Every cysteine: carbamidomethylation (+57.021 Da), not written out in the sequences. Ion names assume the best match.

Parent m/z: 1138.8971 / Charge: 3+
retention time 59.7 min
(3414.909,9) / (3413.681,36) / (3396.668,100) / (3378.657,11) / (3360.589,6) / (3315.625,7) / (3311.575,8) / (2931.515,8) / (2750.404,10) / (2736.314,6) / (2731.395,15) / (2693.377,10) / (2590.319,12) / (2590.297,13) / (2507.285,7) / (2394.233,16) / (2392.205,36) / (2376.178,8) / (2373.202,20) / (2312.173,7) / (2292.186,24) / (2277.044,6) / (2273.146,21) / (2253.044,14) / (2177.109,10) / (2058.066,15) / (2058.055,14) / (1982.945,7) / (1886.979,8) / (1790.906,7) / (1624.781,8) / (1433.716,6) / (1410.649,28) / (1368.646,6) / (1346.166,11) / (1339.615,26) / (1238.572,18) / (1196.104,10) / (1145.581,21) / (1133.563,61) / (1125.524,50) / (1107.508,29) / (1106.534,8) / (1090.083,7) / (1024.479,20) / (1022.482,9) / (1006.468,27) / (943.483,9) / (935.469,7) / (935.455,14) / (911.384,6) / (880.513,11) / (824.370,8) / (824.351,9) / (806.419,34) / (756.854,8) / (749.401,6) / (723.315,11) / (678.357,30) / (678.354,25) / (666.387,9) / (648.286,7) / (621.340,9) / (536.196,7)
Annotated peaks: 621.340 y6; 648.286 b6-H2O; 678.357 y7; 723.315 b7; 749.401 y8; 806.419 y9; 824.370 b8; 911.384 b9; 935.455 y10; 1006.468 b10-H2O; 1022.482 y11; 1024.479 b10; 1107.508 b11-H2O; 1125.524 b11; 1145.581 y24++; 1196.104 y25++; 1238.572 y13; 1339.615 y14; 1410.649 y15; 1624.781 y17; 1790.906 b18; 1982.945 y21; 2058.055 b21-H2O; 2177.109 b22; 2273.146 y24-NH3; 2292.186 b23; 2373.202 y25-H2O; 2731.395 y29-H2O; 2931.515 y31-H2O
Ranked matches:
1. CSFASLGTSITPPLTGLSLTATDTSEGAGGNGFVK [99%]
PTMs: only the fixed ones
Formula: C147H236N38O53S
Monoisotopic mass: 3413.6661 Da
Precursor mass error: +1.0 ppm
Share of listed intensity explained: 48%
Bond coverage: 17 of 34
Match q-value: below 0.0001
Measured neutral mass: 3413.669 Da

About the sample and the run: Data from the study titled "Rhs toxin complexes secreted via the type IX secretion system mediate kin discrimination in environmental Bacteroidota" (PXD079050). The sample is from Chryseobacterium nematophagum. Cleavage enzyme: trypsin. MS used: timsTOF HT.